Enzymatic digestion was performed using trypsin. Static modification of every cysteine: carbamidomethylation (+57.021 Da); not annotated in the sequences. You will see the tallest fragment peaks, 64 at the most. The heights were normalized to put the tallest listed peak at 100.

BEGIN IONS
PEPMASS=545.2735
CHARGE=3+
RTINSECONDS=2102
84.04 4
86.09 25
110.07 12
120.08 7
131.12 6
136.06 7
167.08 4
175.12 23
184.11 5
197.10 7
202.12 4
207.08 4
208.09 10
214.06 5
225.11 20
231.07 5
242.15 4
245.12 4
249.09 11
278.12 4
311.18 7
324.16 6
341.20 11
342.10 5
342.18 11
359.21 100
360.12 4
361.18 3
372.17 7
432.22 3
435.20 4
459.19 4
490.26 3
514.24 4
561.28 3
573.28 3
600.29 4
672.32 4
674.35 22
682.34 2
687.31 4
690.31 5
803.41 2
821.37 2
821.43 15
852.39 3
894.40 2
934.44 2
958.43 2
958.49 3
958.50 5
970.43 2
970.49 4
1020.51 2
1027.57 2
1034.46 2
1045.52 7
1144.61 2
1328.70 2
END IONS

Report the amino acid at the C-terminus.
R (arginine).

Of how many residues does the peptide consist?
The peptide is 14 residues long.

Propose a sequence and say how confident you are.
LQTM[+15.9949]VSHFSIDPSR, probability 0.99

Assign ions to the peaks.
84.04 imm(Q-NH3), 86.09 imm(L/I), 110.07 imm(H), 120.08 imm(F), 175.12 y(1), 242.15 b(2), 245.12 y(2)-NH3, 341.20 y(3)-H2O, 342.18 y(3)-NH3, 359.21 y(3), 372.17 int SHF, 435.20 int TM[+15.9949]VS, 514.24 y(9)-H2O 2+, 674.35 y(6), 803.41 y(7)-H2O, 821.43 y(7), 958.49 y(8), 1045.52 y(9), 1144.61 y(10)

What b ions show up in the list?
b2.

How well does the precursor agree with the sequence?
The mass error is +3.5 ppm, as the calculated m/z is 545.2716.